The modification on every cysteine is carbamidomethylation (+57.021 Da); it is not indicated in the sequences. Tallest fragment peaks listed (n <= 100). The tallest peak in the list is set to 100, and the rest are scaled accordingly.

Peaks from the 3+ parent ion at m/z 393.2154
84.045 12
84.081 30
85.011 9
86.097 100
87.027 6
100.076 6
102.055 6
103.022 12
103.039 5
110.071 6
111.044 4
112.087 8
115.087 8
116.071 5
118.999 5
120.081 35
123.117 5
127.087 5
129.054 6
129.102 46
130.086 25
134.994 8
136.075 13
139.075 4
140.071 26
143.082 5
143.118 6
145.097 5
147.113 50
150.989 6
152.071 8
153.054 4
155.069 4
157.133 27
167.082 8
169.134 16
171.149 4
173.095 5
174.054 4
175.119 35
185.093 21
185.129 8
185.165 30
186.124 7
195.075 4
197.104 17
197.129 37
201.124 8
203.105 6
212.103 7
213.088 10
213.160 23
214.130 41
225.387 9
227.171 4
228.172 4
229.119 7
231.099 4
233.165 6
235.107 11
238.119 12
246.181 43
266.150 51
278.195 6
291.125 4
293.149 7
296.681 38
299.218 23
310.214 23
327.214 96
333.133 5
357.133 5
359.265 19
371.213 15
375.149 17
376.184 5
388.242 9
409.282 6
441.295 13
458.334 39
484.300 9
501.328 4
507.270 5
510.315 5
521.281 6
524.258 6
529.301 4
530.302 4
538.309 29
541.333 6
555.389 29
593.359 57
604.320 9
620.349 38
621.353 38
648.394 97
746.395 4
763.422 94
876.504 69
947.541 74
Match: ETALDFIGRR [99%]
Modifications: none
Formula: C51H84N16O16
Theoretical neutral mass: 1176.6251 Da
Matched intensity: 37%
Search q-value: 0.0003
Organism: Saccharomyces cerevisiae
Matched peaks: y_1+ (175.119), y_3+ (388.242), y_4+ (501.328), y_5+ (648.394), y_6+ (763.422), y_7+ (876.504), y_8+ (947.541), b_2+ (231.099), y_3-NH3+ (371.213), y_4-NH3+ (484.300), y_6-NH3+ (746.395), b_2-H2O+ (213.088), a_1+ (102.055), a_2+ (203.105), internal-IGR (327.214), internal-LDF (376.184), immonium E-H2O (84.045), immonium L/I (86.097), immonium R-NH3 (112.087), immonium F (120.081)

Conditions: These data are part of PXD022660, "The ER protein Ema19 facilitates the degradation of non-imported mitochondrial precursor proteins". The study's record names Chlamydomonas reinhardtii and Saccharomyces cerevisiae. Recorded for this sample: material: cell lysate; medium: full medium with 2% glucose; extract: GFP-Trap co-immunoprecipitation, on-bead tryptic digest. Digestion enzyme: trypsin. The instrument used was Q Exactive HF. Processing: isotope clusters collapsed and converted to charge 1; other peaks left as measured.